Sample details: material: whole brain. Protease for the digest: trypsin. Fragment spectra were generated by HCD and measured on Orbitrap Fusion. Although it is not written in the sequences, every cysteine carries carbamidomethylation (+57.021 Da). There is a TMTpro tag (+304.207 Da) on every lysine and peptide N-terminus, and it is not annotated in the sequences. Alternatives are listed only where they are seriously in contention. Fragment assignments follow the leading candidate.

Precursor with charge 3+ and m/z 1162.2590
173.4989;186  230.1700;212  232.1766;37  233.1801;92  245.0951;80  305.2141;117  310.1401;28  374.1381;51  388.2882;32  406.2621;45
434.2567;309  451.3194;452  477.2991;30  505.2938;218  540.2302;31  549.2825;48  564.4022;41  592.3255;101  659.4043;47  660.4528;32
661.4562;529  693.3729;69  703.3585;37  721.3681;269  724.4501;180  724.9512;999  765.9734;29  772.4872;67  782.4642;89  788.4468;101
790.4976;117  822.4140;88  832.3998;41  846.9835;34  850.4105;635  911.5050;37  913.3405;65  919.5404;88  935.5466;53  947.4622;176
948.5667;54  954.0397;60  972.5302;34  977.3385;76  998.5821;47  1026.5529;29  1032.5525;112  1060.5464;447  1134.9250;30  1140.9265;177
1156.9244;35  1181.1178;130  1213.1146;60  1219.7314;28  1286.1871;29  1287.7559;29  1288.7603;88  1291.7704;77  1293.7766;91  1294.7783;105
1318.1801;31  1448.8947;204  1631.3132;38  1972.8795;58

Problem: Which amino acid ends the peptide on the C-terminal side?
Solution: Lysine, symbol K.

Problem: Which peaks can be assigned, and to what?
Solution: y1 at 451.3194, y2 at 564.4022, y3 at 661.4562, y4 at 790.4976, y5 at 919.5404, y7 at 1448.8947, y7^2 at 724.9512, y8^2 at 782.4642, y9^2 at 846.9835, y10^2 at 911.5050, y12^2 at 1026.5529, y15^2 at 1213.1146, y17^2 at 1318.1801, b1 at 434.2567, b2 at 505.2938, b3 at 592.3255, b4 at 721.3681, b5 at 850.4105, b6 at 947.4622, b7 at 1060.5464, y4-H2O at 772.4872, y15-CH4SO^2 at 1181.1178, y17-CH4SO^2 at 1286.1871, b4-H2O at 703.3585, b5-H2O at 832.3998, b15-CH4SO at 1972.8795, a1 at 406.2621, a2 at 477.2991, a4 at 693.3729, a5 at 822.4140, a7 at 1032.5525, parent-CH4SO^3 at 1140.9265, internal-PM[Oxidation] at 245.0951, internal-PM[Oxidation]E at 374.1381, internal-PKE at 659.4043, internal-PKEE at 788.4468, internal-PKEEPI at 998.5821, cleaved tag at 305.2141

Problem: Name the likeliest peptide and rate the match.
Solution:
1. EASEEPLPM[Oxidation]ETEEEDPKEEPIK (0.99)

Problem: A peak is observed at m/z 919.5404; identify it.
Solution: The peak at m/z 919.5404 is the ion y5, which here means the last 5 residues (EEPIK), charge 1+.

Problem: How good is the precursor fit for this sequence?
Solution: That is an error of -2.4 ppm, since the calculated m/z is 1162.2618.

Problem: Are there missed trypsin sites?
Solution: Missed cleavage count: 1; located after K17.